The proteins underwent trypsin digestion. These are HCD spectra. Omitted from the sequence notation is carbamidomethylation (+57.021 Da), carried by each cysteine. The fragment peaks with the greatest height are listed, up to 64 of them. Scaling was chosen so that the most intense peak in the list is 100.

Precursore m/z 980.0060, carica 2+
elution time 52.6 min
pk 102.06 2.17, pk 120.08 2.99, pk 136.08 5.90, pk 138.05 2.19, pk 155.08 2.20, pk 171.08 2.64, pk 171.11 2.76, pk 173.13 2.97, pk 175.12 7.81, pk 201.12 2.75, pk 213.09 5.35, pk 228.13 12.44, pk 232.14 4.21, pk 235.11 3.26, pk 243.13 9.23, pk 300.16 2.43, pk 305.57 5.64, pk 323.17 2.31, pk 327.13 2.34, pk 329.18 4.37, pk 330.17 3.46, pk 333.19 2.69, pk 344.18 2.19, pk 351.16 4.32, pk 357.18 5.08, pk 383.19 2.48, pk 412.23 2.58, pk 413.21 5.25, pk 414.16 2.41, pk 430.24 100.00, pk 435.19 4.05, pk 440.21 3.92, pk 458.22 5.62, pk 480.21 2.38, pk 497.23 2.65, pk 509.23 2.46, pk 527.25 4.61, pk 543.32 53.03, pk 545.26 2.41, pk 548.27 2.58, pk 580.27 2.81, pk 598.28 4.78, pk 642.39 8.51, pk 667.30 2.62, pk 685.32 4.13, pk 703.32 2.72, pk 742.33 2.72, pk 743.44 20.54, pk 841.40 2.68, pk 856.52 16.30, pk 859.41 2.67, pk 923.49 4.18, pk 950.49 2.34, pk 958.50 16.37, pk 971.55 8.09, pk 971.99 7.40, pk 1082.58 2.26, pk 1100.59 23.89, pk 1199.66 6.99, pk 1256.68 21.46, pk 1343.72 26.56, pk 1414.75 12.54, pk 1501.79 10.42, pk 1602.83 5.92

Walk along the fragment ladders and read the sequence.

The precursor m/z of 980.0060 at charge 2+ translates to a neutral mass of 1957.997 Da.

y series from the C-terminal end, starting value H2O + H+ (19.018):
y1 175.12: +156.10 = R
y2 232.14: +57.02 = G
y3 333.19: +101.05 = T
y4 430.24: +97.05 = P
y5 543.32: +113.08 = L/I
y6 642.39: +99.07 = V
y7 743.44: +101.05 = T
y8 856.52: +113.08 = L/I
y9 971.55: +115.03 = D
y10 1100.59: +129.04 = E
y11 1199.66: +99.07 = V
y12 1256.68: +57.02 = G
y13 1343.72: +87.04 = S
y14 1414.75: +71.03 = A
y15 1501.79: +87.04 = S
y16 1602.83: +101.04 = T
How far from the last y ion to MH+? 356.17 = a stretch that the mass alone does not identify

b ions: N-terminus first, starting mass one proton (1.007):
b ion 228.13: +227.12 = a gap, perhaps A + R, or L/I + N, or Q + V
b ion 357.18: +129.05 = E
b ion 458.22: +101.04 = T
b ion 545.26: +87.04 = S
b ion 703.32: +158.06 = a gap, perhaps A + S, or G + T
b ion 859.41: +156.09 = a gap, perhaps R, or G + V

These steps get as far as (227.12 Da)ETSASGVEDLTVLPTGR, leaving the gaps open. Any L could be I.

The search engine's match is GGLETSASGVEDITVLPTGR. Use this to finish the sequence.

Gap 227.12 -> GGL (227.127)
Its calculated mass is 1957.996 Da, and the precursor gives 1957.997.

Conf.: high
Annotated peaks: 102.06 is E immonium; 171.11 is int(GL); 173.13 is int(TV-28); 175.12 is y1; 201.12 is int(TV); 228.13 is b3; 232.14 is y2; 243.13 is int(LE); 300.16 is int(GLE); 329.18 is a4; 330.17 is int(DIT); 333.19 is y3; 344.18 is int(LET); 357.18 is b4; 412.23 is y4-18; 413.21 is y4-17; 430.24 is y4; 440.21 is b5-18; 458.22 is b5; 527.25 is b6-18; 543.32 is y5; 545.26 is b6; 598.28 is b7-18; 642.39 is y6; 685.32 is b8-18; 703.32 is b8; 742.33 is b9-18; 743.44 is y7; 841.40 is b10-18; 856.52 is y8; 859.41 is b10; 971.55 is y9; 1082.58 is y10-18; 1100.59 is y10; 1199.66 is y11; 1256.68 is y12; 1343.72 is y13; 1414.75 is y14; 1501.79 is y15; 1602.83 is y16